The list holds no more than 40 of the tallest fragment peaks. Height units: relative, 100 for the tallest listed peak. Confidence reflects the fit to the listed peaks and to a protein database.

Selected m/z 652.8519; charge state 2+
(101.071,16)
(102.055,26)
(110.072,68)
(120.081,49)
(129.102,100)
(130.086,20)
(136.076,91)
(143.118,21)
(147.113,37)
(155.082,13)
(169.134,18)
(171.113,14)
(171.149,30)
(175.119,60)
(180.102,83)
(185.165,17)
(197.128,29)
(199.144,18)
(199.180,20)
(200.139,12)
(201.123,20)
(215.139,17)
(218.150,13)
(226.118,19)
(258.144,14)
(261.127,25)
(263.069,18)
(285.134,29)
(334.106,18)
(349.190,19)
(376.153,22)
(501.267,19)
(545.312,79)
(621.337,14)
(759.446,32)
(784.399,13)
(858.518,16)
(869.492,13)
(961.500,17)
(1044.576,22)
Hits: {"IM[Oxidation]DAVTIPVMAK": "almost certain"}
PTMs: oxidation on M2
Share of listed intensity explained: 39%
Bond coverage: 8 of 11
Peak assignments:
(101.071,16) = unassigned
(102.055,26) = unassigned
(110.072,68) = unassigned
(120.081,49) = unassigned
(129.102,100) = y1-H2O
(130.086,20) = y1-NH3
(136.076,91) = unassigned
(143.118,21) = unassigned
(147.113,37) = y1
(155.082,13) = unassigned
(169.134,18) = unassigned
(171.113,14) = unassigned
(171.149,30) = unassigned
(175.119,60) = unassigned
(180.102,83) = unassigned
(185.165,17) = unassigned
(197.128,29) = b2-CH4SO
(199.144,18) = unassigned
(199.180,20) = unassigned
(200.139,12) = y2-H2O
(201.123,20) = y2-NH3
(215.139,17) = unassigned
(218.150,13) = y2
(226.118,19) = unassigned
(258.144,14) = unassigned
(261.127,25) = b2
(263.069,18) = unassigned
(285.134,29) = unassigned
(334.106,18) = int(M[Oxidation]DA)
(349.190,19) = y3
(376.153,22) = b3
(501.267,19) = unassigned
(545.312,79) = y5
(621.337,14) = unassigned
(759.446,32) = y7
(784.399,13) = unassigned
(858.518,16) = y8
(869.492,13) = unassigned
(961.500,17) = unassigned
(1044.576,22) = y10

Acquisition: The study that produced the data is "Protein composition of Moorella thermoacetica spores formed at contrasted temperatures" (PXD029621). Sample origin: Moorella thermoacetica ATCC 39073. Sample details: strain: ATCC 39073; material: spores; treatment: sporulation at 55 °C; medium: meat liver agar; extract: total spore protein extract. The peptides come from proteins digested with trypsin. Which instrument and fragmentation? Exactive Plus and HCD.